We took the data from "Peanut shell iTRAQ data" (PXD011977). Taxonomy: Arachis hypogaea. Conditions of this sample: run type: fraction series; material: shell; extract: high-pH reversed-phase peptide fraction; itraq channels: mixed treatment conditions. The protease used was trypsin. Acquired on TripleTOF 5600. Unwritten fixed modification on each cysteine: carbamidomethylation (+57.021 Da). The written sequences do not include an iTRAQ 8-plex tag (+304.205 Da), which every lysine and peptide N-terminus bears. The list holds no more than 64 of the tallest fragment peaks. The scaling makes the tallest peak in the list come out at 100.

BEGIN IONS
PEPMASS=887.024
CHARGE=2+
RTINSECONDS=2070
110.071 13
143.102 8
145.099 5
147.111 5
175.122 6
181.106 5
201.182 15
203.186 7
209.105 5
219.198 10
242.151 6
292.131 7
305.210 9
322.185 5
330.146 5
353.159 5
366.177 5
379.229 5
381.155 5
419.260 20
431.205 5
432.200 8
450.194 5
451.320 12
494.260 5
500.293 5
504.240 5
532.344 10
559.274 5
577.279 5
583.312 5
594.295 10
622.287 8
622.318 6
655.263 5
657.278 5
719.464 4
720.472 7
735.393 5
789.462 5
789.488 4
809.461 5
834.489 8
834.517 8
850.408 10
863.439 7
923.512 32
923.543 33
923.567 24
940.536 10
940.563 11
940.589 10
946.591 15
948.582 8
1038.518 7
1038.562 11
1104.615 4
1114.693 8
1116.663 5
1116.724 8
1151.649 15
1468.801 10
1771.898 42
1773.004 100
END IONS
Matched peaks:
- b1, 419.260
- y1, 451.320
- b2, 532.344
- b5, 789.488
- b8, 1104.615
Match: NISGLVESFAK
Reliability: probable, 90%
Calculated monoisotopic mass: 1772.0294 Da; Intensity explained: 8%; Cleavages seen: 5 of 10; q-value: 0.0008